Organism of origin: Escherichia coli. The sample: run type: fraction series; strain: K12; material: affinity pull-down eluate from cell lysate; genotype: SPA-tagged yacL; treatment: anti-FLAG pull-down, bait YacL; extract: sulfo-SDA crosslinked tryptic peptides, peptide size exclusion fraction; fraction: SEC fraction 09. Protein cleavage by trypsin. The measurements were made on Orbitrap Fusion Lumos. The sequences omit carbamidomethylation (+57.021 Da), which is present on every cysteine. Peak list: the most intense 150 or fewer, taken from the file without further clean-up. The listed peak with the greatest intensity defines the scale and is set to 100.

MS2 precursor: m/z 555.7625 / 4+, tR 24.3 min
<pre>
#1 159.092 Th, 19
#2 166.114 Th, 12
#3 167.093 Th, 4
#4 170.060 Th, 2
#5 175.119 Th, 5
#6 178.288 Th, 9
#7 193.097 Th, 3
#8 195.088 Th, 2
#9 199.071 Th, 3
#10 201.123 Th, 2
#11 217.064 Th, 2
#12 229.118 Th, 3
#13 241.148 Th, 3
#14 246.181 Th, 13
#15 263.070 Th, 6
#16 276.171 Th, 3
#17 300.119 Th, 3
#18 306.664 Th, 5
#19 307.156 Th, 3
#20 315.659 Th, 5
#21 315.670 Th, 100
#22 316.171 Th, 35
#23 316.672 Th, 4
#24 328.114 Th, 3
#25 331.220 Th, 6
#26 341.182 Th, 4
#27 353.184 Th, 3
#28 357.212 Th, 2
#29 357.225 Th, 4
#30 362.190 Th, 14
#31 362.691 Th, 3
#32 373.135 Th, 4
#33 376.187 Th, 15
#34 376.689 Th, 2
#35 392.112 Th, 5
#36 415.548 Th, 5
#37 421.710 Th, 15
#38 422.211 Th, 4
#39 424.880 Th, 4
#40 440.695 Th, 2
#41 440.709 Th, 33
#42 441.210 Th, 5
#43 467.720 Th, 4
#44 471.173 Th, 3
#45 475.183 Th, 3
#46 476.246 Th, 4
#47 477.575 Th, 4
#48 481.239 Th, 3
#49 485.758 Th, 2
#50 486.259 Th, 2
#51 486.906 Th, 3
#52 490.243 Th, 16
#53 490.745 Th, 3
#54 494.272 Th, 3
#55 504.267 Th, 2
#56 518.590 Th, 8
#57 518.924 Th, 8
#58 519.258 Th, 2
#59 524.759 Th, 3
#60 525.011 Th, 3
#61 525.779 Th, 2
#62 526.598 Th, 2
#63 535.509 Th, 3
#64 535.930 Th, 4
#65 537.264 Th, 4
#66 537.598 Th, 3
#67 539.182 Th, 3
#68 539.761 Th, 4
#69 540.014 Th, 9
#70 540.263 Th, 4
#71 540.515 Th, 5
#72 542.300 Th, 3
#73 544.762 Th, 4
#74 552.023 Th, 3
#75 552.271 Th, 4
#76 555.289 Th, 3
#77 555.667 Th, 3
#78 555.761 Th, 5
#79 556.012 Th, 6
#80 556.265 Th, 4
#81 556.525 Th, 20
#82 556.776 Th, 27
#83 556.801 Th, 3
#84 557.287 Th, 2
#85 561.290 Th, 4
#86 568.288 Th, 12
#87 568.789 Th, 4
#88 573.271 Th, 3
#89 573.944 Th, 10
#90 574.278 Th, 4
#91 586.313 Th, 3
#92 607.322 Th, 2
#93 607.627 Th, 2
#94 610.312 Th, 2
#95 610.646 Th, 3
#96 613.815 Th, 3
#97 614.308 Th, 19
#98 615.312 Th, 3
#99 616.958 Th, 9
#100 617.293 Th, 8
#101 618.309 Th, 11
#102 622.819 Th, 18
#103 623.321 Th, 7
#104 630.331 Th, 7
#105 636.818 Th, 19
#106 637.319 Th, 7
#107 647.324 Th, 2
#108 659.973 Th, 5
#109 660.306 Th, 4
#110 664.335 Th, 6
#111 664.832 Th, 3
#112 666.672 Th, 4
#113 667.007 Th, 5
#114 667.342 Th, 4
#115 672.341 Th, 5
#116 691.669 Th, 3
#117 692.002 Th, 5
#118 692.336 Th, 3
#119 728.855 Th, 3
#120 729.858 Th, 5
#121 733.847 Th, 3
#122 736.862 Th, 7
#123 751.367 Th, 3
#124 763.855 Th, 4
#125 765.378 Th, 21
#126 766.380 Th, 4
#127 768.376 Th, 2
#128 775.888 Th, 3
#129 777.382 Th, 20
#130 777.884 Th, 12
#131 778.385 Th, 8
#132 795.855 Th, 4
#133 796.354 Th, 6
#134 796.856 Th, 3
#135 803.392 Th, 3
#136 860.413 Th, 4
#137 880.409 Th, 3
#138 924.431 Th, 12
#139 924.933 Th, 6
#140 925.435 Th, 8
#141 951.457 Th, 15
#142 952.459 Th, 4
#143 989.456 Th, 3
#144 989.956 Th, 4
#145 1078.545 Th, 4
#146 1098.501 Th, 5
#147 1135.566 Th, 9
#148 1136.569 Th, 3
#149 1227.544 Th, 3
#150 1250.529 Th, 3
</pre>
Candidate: M[Oxidation]DEFKPEDELKPDPSDRR 99%
PTMs: oxidation on M1; Chemical formula: C93H146N26O35S; Mass error: +2.0 ppm; Explained intensity: 40%; Protein: Cell division protein DamX (damX, Q8X826); Residues: 1-18; Neutral mass: 2219.021 Da
Fragment ions: 315.670: y5++, 316.171: y5++ isotope, 777.382: y13++, 490.243: y16++++, 421.710: y7++, 777.884: y13++ isotope, 166.114: y2++, 540.014: precursor-CH4SO++++ isotope, 778.385: y13++ 2nd isotope, 518.924: y13+++ isotope, 518.590: y13+++, 630.331: y5+, 664.335: y11++, 263.070: b2+, 556.012: precursor++++ isotope, 796.354: b13++ isotope, 331.220: y2+, 392.112: b3+, 306.664: y5-H2O++, 540.515: precursor-CH4SO++++ 3rd isotope, 555.761: precursor++++, 692.002: y17+++ isotope, 175.119: y1+, 556.265: precursor++++ 2nd isotope, 316.672: y5++ 2nd isotope, 539.761: precursor-CH4SO++++, 561.290: y14+++, 540.263: precursor-CH4SO++++ 2nd isotope, 795.855: b13++, 341.182: int KPD, 422.211: y7++ isotope, 300.119: int DPS, 692.336: y17+++ 2nd isotope, 328.114: b3-CH4SO+, 728.855: y12++, 796.856: b13++ 2nd isotope, 542.300: y9++, 691.669: y17+++, 471.173: int PEDE, 664.832: y11++ isotope, 610.646: y15+++ isotope, 1250.529: b10+, 307.156: y5-NH3++, 475.183: b4-CH4SO+, 539.182: b4+, 199.071: b2-CH4SO+, 519.258: y13+++ 2nd isotope, 610.312: y15+++, 485.758: y8++, 486.259: int DELK, 768.376: y13-H2O++